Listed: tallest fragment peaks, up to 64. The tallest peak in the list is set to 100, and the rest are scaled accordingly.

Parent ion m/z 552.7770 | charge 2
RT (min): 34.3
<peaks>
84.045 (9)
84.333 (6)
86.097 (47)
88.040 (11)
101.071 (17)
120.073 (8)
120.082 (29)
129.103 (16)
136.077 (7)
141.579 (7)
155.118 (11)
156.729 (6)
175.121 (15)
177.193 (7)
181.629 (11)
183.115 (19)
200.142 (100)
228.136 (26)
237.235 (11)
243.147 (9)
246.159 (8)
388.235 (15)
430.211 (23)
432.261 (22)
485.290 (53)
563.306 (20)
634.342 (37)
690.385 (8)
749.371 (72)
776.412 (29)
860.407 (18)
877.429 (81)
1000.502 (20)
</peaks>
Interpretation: NLQDAMSVAR [99%]
Modifications: none
Formula: C44H77N15O16S
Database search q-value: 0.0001
Observed mass: 1103.539 Da
Peak assignments: a2 = 200.142, y8 = 877.429, y7 = 749.371, Imm-L/I = 86.097, y6 = 634.342, b2 = 228.136, y8-H2O²⁺ = 430.211, y4 = 432.261, y5 = 563.306, y8-NH3 = 860.407, Imm-Q = 101.071, y1 = 175.121, Imm-D = 88.040, Imm-Q-NH3 = 84.045, y2 = 246.159

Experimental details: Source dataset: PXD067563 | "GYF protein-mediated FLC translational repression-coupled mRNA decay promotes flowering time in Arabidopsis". The sample originates from Arabidopsis thaliana. Experimental condition: material: seedlings; time: 1 week old; genotype: wild type; treatment: GFP-Trap pull-down; extract: GFP-Trap immunoprecipitate, on-bead digest. Proteins were subjected to digestion with trypsin. Instrument used: Orbitrap Eclipse. Fragmentation used: HCD.